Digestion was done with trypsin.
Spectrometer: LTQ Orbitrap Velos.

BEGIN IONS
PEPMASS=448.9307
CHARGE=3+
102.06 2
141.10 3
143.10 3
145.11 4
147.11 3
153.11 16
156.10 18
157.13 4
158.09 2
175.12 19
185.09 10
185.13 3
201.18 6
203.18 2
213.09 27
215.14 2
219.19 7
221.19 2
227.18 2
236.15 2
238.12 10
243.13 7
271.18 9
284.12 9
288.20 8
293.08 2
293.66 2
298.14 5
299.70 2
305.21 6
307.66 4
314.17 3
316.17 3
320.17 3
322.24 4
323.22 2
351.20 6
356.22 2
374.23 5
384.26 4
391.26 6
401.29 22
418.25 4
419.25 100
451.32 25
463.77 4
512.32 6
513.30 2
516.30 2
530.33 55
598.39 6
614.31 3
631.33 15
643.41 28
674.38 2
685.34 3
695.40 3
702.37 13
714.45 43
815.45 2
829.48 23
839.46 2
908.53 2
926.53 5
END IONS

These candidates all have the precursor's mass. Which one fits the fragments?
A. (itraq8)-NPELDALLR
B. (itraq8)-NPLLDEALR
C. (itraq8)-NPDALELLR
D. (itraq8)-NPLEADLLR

Option C.

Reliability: secure
Peaks accounted for: 102.06 = imm E; 157.13 = internal-AL-CO; 158.09 = y1-NH3; 175.12 = y1; 185.09 = internal-PD-CO; 185.13 = internal-AL; 213.09 = internal-PD; 215.14 = internal-LE-CO; 227.18 = internal-LL; 243.13 = internal-LE; 271.18 = y2-NH3; 284.12 = internal-PDA; 288.20 = y2; 314.17 = internal-ALE; 356.22 = internal-LEL; 384.26 = y3-NH3; 391.26 = a1; 401.29 = y3; 419.25 = b1; 463.77 = y8++; 512.32 = y4-H2O; 513.30 = y4-NH3; 516.30 = b2; 530.33 = y4; 614.31 = b3-NH3; 631.33 = b3; 643.41 = y5; 674.38 = a4; 685.34 = b4-NH3; 702.37 = b4; 714.45 = y6; 815.45 = b5; 829.48 = y7; 926.53 = y8